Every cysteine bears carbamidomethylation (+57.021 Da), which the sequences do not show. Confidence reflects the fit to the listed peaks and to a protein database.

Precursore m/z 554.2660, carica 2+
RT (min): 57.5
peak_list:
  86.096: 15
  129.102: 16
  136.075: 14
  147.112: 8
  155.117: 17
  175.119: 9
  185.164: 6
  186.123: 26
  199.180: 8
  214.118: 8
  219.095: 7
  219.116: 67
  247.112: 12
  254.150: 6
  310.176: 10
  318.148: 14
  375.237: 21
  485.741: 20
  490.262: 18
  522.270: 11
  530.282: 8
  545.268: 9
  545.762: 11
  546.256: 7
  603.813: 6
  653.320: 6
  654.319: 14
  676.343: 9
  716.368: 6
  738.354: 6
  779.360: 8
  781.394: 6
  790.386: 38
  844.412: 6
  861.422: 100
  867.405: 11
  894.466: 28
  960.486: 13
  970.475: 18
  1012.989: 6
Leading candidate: M[Oxidation]VANWDSLR (confidence 99%)
Mods: oxidation on M1; Formula: C47H74N14O15S; Precursor error: -0.4 ppm; Explained intensity: 55%; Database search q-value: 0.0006; Protein match: Leucine--tRNA ligase, cytoplasmic (LARS1, Q9P2J5); Position in protein: 777-785; Measured neutral mass: 1106.517 Da; Cleavage: one end was not made by the enzyme; Order not shown by the fragments: S7-L8
Identified fragments:
y1	175.12
y3	375.24
y4	490.26
y5	676.34
y6	790.39
y7	861.42
y8	960.49
b2	247.11
b3	318.15
b3-CH4SO	254.15
a2	219.12
prec-CH4SO++	522.27
prec-H2O++	545.27
imm. L/I	86.10

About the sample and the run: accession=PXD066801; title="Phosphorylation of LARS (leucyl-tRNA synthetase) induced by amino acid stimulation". The material is from Homo sapiens. The sample: strain: HEK293T; material: cells; genotype: overexpression of FLAG-tagged LARS; extract: anti-FLAG affinity purification, in-gel digest of LARS band. The peptides result from digestion with trypsin. The measurements were made on Orbitrap Eclipse.